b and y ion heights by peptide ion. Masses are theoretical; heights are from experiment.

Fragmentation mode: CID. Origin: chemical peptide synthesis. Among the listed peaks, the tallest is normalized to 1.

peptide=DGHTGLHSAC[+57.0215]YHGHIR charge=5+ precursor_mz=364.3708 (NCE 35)
144.605 / 0.07 y2 2+
161.433 / 0.01 y4 3+
173.056 / 0.04 b2
175.119 / 0.12 y1
207.119 / 0.04 y5 3+
213.135 / 0.05 y3 2+
234.596 / 0.04 b5 2+
240.114 / 0.04 b7 3+
241.645 / 0.15 y4 2+
261.473 / 0.08 y6 3+
269.124 / 0.03 b8 3+
288.203 / 0.28 y2
291.138 / 0.03 b6 2+
310.115 / 1.00 b3
310.175 / 1.00 y5 2+
314.817 / 0.11 y7 3+
338.496 / 0.34 y8 3+
346.147 / 0.36 b10 3+
359.667 / 0.02 b7 2+
367.507 / 0.06 y9 3+
391.706 / 0.25 y6 2+
400.501 / 0.02 b11 3+
403.183 / 0.15 b8 2+
411.162 / 0.05 b4
413.193 / 0.56 y10 3+
425.262 / 0.13 y3
438.702 / 0.15 b9 2+
450.888 / 0.16 y11 3+
465.195 / 0.03 b13 3+
468.184 / 0.07 b5
469.895 / 0.48 y12 3+
471.722 / 0.67 y7 2+
482.283 / 0.33 y4
503.577 / 0.32 y13 3+
507.240 / 0.19 y8 2+
518.717 / 0.15 b10 2+
548.576 / 0.01 b15 3+
549.264 / 0.01 y14 3+
550.756 / 0.17 y9 2+
581.268 / 0.09 b6
600.249 / 0.01 b11 2+
619.286 / 0.05 y10 2+
619.342 / 0.05 y5
697.289 / 0.01 b13 2+
718.327 / 0.01 b7
754.862 / 0.01 y13 2+
765.818 / 0.01 b14 2+
782.406 / 0.01 y6
876.396 / 0.01 b9

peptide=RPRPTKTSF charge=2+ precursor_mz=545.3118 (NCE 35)
166.086 / 0.07 y1
253.118 / 0.03 y2
254.161 / 0.52 b2
304.685 / 0.08 b5 2+
354.166 / 0.02 y3
368.732 / 0.72 b6 2+
410.262 / 0.66 b3
418.735 / 0.03 y7 2+
462.772 / 1.00 b8 2+
467.261 / 0.55 y8 2+
507.315 / 0.32 b4
680.361 / 0.36 y6
736.458 / 0.05 b6
836.462 / 0.31 y7
837.505 / 0.23 b7
924.537 / 0.07 b8
933.515 / 0.62 y8

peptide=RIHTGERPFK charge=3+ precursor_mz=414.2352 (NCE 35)
147.113 / 0.06 y1
196.121 / 0.01 y3 2+
204.129 / 0.08 b3 2+
254.653 / 0.09 b4 2+
270.192 / 0.06 b2
274.171 / 0.10 y4 2+
283.164 / 0.05 b5 2+
294.181 / 0.04 y2
338.692 / 0.04 y5 2+
347.685 / 0.05 b6 2+
367.203 / 0.08 y6 2+
391.234 / 0.13 y3
407.251 / 0.96 b3
417.727 / 0.03 y7 2+
425.736 / 0.07 b7 2+
474.262 / 0.05 b8 2+
486.257 / 0.08 y8 2+
508.299 / 0.43 b4
547.796 / 0.69 b9 2+
565.320 / 1.00 b5
676.378 / 0.05 y5
694.363 / 0.03 b6
733.399 / 0.10 y6
834.447 / 0.03 y7
850.464 / 0.01 b7
971.506 / 0.01 y8

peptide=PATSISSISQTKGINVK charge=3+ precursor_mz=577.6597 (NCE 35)
169.097 / 0.02 b2
237.158 / 0.01 y4 2+
246.181 / 0.01 y2
270.145 / 0.05 b3
357.177 / 0.02 b4
360.224 / 0.02 y3
380.240 / 0.01 y7 2+
444.269 / 0.01 y8 2+
470.261 / 0.04 b5
473.308 / 0.01 y4
487.785 / 0.06 y9 2+
530.330 / 0.07 y5
544.327 / 0.02 y10 2+
557.293 / 0.06 b6
587.843 / 0.06 y11 2+
629.836 / 0.01 b13 2+
631.359 / 0.23 y12 2+
644.325 / 0.01 b7
658.425 / 0.03 y6
687.901 / 0.16 y13 2+
731.417 / 0.27 y14 2+
743.399 / 0.01 b15 2+
757.409 / 0.01 b8
759.472 / 0.03 y7
781.941 / 1.00 y15 2+
792.933 / 0.02 b16 2+
817.460 / 0.28 y16 2+
844.441 / 0.01 b9
887.531 / 0.01 y8
972.500 / 0.01 b10
974.563 / 0.03 y9
1073.547 / 0.01 b11
1087.647 / 0.01 y10
1174.679 / 0.01 y11
1201.642 / 0.01 b12
1258.664 / 0.01 b13
1261.711 / 0.01 y12
1371.748 / 0.01 b14